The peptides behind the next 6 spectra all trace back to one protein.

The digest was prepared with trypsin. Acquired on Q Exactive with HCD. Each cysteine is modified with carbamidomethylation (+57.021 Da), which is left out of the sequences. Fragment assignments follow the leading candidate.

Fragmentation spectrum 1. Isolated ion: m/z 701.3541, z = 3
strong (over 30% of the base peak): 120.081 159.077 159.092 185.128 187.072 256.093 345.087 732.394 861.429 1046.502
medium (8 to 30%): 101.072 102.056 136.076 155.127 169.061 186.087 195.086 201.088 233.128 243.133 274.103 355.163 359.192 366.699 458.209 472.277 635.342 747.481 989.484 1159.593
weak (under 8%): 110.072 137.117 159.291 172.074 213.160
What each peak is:
mz,ion
185.128,y1+ +R[+10.0083]
359.192,y3+ +SS
472.277,y4+ +L
635.342,y5+ +Y
732.394,y6+ +P
366.699,y6++
861.429,y7+ +E
989.484,y8+ +Q
1046.502,y9+ +G
1159.593,y10+ +L
187.072,b2+ +DA
274.103,b3+ +S
169.061,b2-H2O+
256.093,b3-H2O+
355.163,b4-H2O+
159.077,a2+
186.087,internal-GQ
201.088,internal-AE
101.072,immonium Q
102.056,immonium E
136.076,immonium Y
159.092,immonium W
Suggested sequence: DASVAEAWLLGQEPYLSSR[+10.0083] - 99%

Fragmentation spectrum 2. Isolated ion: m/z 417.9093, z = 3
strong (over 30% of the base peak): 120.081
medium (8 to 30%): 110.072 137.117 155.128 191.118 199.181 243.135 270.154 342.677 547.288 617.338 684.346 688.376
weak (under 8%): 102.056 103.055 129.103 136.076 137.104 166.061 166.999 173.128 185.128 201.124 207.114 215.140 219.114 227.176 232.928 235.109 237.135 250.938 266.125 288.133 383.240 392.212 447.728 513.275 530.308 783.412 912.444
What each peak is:
mz,ion
185.128,y1+ +R[+10.0083]
547.288,y4+ +QFS
684.346,y5+ +H
342.677,y5++
783.412,y6+ +V
392.212,y6++
513.275,y8++ +LE
227.176,b2+ +LI
447.728,y7-H2O++
199.181,a2+
207.114,internal-FS-CO
215.140,internal-LE-CO
235.109,internal-FS
237.135,internal-VH
243.135,internal-LE
266.125,internal-HQ
102.056,immonium E
110.072,immonium H
120.081,immonium F
Suggested sequence: LILEVHQFSR[+10.0083] - 99%

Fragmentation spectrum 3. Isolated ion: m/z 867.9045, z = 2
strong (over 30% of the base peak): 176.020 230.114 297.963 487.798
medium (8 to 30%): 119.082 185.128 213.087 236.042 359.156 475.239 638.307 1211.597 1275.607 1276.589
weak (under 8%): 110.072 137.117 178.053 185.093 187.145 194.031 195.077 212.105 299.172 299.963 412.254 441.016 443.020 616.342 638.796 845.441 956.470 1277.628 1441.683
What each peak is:
mz,ion
185.128,y1+ +R[+10.0083]
299.172,y2+ +N
412.254,y3+ +L
616.342,y5+ +GF
1275.607,y11+
638.307,y11++
230.114,b2+ +TQ
359.156,b3+ +E
212.105,b2-H2O+
213.087,b2-NH3+
Suggested sequence: TQETPSAQM[+15.9949]EGFLNR[+10.0083] - 99%

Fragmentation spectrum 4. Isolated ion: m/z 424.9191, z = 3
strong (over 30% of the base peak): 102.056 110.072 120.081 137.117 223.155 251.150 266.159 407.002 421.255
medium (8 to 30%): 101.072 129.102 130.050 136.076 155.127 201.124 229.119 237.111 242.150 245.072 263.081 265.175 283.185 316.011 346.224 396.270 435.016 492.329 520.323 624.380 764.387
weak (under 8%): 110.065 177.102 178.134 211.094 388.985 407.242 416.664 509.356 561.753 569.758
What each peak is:
mz,ion
155.127,y1+ +K[+8.0142]
283.185,y2+ +Q
396.270,y3+ +L
509.356,y4+ +L
624.380,y5+ +D
251.150,b2+ +HL
421.255,b4+ +LG
520.323,b5+ +V
764.387,b7+ +ED
137.117,y1-H2O+
265.175,y2-H2O+
266.159,y2-NH3+
492.329,y4-NH3+
346.224,b3-H2O+
223.155,a2+
201.124,internal-VE-CO
229.119,internal-VE
242.150,internal-LQ
101.072,immonium Q
102.056,immonium E
110.072,immonium H
Suggested sequence: HLLGVEDLLQK[+8.0142] - 99%

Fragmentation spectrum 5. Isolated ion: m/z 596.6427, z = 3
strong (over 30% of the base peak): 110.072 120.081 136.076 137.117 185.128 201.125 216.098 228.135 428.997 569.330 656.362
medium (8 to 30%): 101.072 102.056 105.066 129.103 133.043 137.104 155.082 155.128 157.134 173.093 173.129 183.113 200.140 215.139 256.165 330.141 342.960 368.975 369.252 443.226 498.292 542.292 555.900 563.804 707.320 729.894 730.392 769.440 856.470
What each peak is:
mz,ion
185.128,y1+ +R[+10.0083]
369.252,y3+ +AI
498.292,y4+ +E
569.330,y5+ +A
656.362,y6+ +S
769.440,y7+ +L
856.470,y8+ +S
729.894,y14++
216.098,b2+ +SQ
330.141,b3+ +N
443.226,b4+ +I
542.292,b5+ +V
101.072,immonium Q
102.056,immonium E
730.392,y14++ isotope
Suggested sequence: SQNIVTDSSSLSAEAIR[+10.0083] - 99%

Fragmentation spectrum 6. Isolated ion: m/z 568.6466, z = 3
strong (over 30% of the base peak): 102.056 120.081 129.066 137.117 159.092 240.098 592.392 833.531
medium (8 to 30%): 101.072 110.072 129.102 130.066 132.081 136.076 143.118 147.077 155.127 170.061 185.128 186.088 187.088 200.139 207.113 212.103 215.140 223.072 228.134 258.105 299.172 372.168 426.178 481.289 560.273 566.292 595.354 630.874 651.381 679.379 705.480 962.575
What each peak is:
mz,ion
155.127,y1+ +K[+8.0142]
592.392,y5+
705.480,y6+ +L
833.531,y7+ +Q
962.575,y8+ +E
595.354,y10++ +NL
630.874,y11++ +A
258.105,b2+ +EQ
137.117,y1-H2O+
240.098,b2-H2O+
426.178,b3-H2O+
102.056,a1+
299.172,internal-ANL
372.168,internal-WAN
101.072,immonium Q
159.092,immonium W
Suggested sequence: EQWANLEQLSAIR[+10.0083]K[+8.0142] - 99%

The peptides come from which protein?
Spectrin beta chain, non-erythrocytic 1 (SPTBN1, Q01082, Homo sapiens).